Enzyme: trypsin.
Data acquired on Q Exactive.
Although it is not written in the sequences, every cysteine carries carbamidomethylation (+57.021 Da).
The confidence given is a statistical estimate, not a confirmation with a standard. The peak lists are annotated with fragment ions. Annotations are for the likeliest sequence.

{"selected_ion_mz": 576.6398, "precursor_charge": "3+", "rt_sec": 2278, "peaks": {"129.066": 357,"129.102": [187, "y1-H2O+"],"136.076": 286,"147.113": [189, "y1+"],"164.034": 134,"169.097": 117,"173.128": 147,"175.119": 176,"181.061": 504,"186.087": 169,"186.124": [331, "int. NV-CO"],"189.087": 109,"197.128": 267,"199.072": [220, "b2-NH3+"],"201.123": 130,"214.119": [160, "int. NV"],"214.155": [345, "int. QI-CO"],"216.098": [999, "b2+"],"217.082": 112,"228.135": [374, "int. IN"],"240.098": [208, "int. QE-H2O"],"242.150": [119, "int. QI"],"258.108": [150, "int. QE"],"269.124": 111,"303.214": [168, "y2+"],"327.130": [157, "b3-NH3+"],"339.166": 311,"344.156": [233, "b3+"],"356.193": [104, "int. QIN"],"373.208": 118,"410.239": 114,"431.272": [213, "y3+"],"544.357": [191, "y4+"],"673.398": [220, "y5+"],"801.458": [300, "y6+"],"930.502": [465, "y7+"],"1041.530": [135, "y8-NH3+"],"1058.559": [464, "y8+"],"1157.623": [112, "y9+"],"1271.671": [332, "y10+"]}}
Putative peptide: SQQINVQEQEIQRK [very high, 99%]
PTMs: none
Formula: C71H122N24O26
Calculated mass: 1726.8962 Da
Cleavages seen: 12 of 13
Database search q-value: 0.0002
Neutral mass: 1726.898 Da